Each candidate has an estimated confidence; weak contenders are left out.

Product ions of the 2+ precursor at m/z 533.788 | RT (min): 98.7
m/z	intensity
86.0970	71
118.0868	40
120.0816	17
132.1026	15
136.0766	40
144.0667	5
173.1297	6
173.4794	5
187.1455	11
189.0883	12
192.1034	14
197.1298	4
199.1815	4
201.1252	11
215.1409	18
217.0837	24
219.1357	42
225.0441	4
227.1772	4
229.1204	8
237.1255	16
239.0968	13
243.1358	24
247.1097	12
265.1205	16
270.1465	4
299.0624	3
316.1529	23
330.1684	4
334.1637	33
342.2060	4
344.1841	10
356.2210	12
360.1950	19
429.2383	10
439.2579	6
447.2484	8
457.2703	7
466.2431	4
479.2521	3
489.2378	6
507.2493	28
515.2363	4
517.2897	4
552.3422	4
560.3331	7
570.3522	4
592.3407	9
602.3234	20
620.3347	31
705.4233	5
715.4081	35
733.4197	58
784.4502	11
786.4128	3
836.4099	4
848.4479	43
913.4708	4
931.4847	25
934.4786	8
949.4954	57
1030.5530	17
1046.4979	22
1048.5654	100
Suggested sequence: YTIELLDTV (confidence 0.99)
PTMs: none
Backbone bonds with an ion: 6 of 8
Protein's organism: Homo sapiens
Residues the ladder does not order: Y1-T2, I3-E4
Labelled peaks:
imm L/I	86.0970
y1	118.0868
imm Y	136.0766
TI-CO internal	187.1455
DT-CO internal	189.0883
TI-H2O internal	197.1298
LL-CO internal	199.1815
y2-H2O	201.1252
TI internal	215.1409
DT internal	217.0837
y2	219.1357
LL internal	227.1772
LD internal	229.1204
a2	237.1255
IE internal	243.1358
b2-H2O	247.1097
b2	265.1205
y3-H2O	316.1529
LDT internal	330.1684
y3	334.1637
LLD internal	342.2060
TIE internal	344.1841
IEL internal	356.2210
b3-H2O	360.1950
y4-H2O	429.2383
y4	447.2484
TIEL internal	457.2703
a4	479.2521
b4-H2O	489.2378
b4	507.2493
y5	560.3331
a5	592.3407
b5-H2O	602.3234
b5	620.3347
a6	705.4233
b6-H2O	715.4081
b6	733.4197
y7-H2O	784.4502
b7	848.4479
b8-H2O	931.4847
b8	949.4954

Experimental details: Species: Homo sapiens. No protease was used to prepare these peptides. Acquisition instrument: Orbitrap Fusion.